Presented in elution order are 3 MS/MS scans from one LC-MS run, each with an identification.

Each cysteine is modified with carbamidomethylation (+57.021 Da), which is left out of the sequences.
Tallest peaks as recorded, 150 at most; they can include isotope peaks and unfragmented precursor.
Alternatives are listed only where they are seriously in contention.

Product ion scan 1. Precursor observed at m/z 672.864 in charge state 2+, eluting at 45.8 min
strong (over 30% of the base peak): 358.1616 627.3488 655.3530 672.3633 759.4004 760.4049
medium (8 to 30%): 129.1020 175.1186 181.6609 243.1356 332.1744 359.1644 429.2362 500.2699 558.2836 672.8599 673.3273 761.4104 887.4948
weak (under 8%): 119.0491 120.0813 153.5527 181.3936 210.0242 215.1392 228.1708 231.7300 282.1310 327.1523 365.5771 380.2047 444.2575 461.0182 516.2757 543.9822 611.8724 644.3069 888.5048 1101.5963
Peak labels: 175.1186 y1, 759.4004 y7, 380.2047 y7^2, 887.4948 y8, 444.2575 y8^2, 1101.5963 y10, 243.1356 b2, 358.1616 b3, 215.1392 a2, 672.3633 prec^2, 228.1708 internal-VK, 359.1644 b3 iso1, 672.8599 prec^2 iso1, 760.4049 y7 iso1, 761.4104 y7 iso2, 888.5048 y8 iso1
Interpretation: LEDVKPLSSAER at M+1
Match probability: 0.85

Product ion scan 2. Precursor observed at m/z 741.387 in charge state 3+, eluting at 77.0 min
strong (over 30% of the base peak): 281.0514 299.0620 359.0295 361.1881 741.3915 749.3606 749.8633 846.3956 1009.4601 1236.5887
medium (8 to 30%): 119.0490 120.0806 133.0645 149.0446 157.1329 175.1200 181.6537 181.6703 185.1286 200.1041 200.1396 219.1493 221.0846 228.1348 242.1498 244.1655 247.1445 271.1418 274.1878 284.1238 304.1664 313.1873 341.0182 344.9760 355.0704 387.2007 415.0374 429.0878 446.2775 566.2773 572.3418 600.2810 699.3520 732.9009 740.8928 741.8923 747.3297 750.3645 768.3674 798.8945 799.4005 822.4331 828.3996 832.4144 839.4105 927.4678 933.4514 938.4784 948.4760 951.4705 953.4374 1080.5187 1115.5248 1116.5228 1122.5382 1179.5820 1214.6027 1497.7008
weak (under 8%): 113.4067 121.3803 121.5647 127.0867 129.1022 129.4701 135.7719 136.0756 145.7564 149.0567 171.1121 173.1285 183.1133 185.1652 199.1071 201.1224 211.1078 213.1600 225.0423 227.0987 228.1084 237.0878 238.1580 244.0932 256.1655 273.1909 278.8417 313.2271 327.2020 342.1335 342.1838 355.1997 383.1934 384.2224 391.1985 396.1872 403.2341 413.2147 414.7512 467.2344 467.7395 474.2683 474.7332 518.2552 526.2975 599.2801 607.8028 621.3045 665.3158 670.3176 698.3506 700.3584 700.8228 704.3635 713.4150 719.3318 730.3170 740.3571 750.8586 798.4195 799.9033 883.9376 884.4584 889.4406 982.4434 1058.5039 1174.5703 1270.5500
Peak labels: 175.1200 y1, 699.3520 y7, 828.3996 y8, 927.4678 y9, 1058.5039 y10, 1115.5248 y11, 1214.6027 y12, 607.8028 y12^2, 665.3158 y13^2, 700.8228 y14^2, 1497.7008 y15, 749.3606 y15^2, 798.8945 y16^2, 883.9376 y18^2, 185.1286 b2, 256.1655 b3, 384.2224 b4, 526.2975 b6, 599.2801 y12-NH3^2, 839.4105 y17-H2O^2, 238.1580 b3-H2O, 157.1329 a2, 242.1498 internal-AAV, 271.1418 internal-AQA, 284.1238 internal-PAD, 313.1873 internal-IAQ, 383.1934 internal-VPAD, 700.3584 y7 iso1, 749.8633 y15^2 iso1, 750.3645 y15^2 iso2, 799.4005 y16^2 iso1, 799.9033 y16^2 iso2, 1116.5228 y11 iso1
Interpretation: AIAQAAVVPADVGMVEGHGTATR at M+1
Match probability: 0.99

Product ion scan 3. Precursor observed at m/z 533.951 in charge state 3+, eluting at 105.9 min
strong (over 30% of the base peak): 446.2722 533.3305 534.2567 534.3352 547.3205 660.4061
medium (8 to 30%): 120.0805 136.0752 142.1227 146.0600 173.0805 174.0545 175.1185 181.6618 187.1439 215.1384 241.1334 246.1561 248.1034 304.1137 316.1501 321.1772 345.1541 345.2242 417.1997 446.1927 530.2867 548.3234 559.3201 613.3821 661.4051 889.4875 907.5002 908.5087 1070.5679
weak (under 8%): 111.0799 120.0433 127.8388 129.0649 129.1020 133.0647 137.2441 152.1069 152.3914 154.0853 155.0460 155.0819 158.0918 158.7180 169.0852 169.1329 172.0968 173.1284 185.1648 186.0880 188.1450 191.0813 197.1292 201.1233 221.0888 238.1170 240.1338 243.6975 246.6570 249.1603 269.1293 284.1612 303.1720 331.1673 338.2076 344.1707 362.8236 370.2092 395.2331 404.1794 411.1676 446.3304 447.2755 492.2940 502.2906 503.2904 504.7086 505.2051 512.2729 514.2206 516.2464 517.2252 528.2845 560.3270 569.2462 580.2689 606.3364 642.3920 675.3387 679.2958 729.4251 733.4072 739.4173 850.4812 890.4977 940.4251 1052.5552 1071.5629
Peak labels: 175.1185 y1, 246.1561 y2, 345.2242 y3, 446.2722 y4, 547.3205 y5, 660.4061 y6, 850.4812 y7, 907.5002 y8, 1070.5679 y9, 215.1384 b2, 417.1997 b4, 530.2867 b5, 940.4251 b8, 158.0918 y1-NH3, 642.3920 y6-H2O, 889.4875 y8-H2O, 1052.5552 y9-H2O, 197.1292 b2-H2O, 284.1612 b3-H2O, 512.2729 b5-H2O, 675.3387 b6-H2O, 187.1439 a2, 502.2906 a5, 528.2845 prec-NH3^3, 173.1284 internal-TV-CO, 201.1233 internal-TV, 248.1034 internal-GW(kyn), 304.1137 internal-TSD, 316.1501 internal-SDL, 411.1676 internal-YGW(kyn), 136.0752 immonium Y, 188.1450 a2 iso1, 447.2755 y4 iso1, 548.3234 y5 iso1, 661.4051 y6 iso1, 890.4977 y8-H2O iso1, 908.5087 y8 iso1, 1071.5629 y9 iso1
Interpretation: LTSDLYGW(kyn)LTTVAR
Match probability: 0.90

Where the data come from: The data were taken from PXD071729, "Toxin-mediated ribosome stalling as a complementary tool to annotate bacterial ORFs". organism=Mycobacterium tuberculosis H37Rv. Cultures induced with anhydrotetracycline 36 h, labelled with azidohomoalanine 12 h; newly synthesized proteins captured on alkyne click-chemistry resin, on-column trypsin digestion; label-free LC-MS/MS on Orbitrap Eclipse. Enzyme: trypsin. Mass spectrometer used: Orbitrap Eclipse.